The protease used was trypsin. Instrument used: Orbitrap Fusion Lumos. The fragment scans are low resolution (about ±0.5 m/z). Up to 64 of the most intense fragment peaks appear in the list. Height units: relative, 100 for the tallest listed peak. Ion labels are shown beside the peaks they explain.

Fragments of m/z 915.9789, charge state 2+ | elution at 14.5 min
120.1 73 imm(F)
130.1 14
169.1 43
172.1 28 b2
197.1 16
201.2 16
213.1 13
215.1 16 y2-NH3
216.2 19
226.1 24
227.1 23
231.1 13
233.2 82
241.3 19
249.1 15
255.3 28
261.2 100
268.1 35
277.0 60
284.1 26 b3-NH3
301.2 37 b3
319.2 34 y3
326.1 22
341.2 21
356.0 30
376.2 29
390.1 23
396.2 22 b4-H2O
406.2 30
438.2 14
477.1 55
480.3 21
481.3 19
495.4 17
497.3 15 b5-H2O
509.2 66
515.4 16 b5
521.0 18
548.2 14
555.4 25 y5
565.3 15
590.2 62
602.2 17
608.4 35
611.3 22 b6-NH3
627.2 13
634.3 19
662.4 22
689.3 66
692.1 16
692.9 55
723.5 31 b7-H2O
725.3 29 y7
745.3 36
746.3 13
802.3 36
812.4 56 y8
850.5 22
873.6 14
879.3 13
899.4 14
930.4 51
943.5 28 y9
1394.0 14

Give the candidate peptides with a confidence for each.
GNEITLLFMSGIHVSGR - 0.99

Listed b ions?
b2, b3 and b5.

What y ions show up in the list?
y3, y5, y7, y8 and y9.

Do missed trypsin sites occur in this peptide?
No missed cleavages.